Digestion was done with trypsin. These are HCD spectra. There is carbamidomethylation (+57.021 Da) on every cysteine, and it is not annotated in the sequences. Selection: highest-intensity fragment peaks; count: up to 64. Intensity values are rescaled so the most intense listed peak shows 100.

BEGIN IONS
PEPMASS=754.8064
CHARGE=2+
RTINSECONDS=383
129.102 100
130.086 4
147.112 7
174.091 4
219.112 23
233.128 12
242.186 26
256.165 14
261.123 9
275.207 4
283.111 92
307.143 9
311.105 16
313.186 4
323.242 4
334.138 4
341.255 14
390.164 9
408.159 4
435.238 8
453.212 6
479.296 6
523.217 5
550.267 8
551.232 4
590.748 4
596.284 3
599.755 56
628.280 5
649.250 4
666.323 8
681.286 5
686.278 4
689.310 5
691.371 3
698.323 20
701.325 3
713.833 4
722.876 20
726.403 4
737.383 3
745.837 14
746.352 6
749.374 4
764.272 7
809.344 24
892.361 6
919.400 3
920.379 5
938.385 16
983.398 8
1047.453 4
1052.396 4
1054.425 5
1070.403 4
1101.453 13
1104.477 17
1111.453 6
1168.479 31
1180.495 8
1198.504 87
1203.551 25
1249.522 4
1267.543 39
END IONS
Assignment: M[+15.9949]YPYEGSDDKCK, 99%
PTMs: oxidation on M1
Precursor mass error: +1.5 ppm
Intensity explained: 57%
Backbone bonds with an ion: 9 of 11
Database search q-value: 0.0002
Ion assignments:
y1-H2O	129.102
y1-NH3	130.086
y1	147.112
int. YP-CO	233.128
int. YP	261.123
a2	283.111
y2	307.143
b2	311.105
int. PYE	390.164
b3	408.159
y3	435.238
y4	550.267
y9^2+	551.232
y10-H2O^2+	590.748
y10^2+	599.755
int. PYEGSD	649.250
y11^2+	681.286
y7	809.344
y8-H2O	920.379
y8	938.385
y9	1101.453
y10-H2O	1180.495
y10	1198.504
Another precursor seems to contribute: IKVGGATETEM[+15.9949]NDK/2 at m/z 754.87, with b2 242.186, b3 341.255, y4 523.217, y8 983.398, y10 1111.453, y11 1168.479, y12 1267.543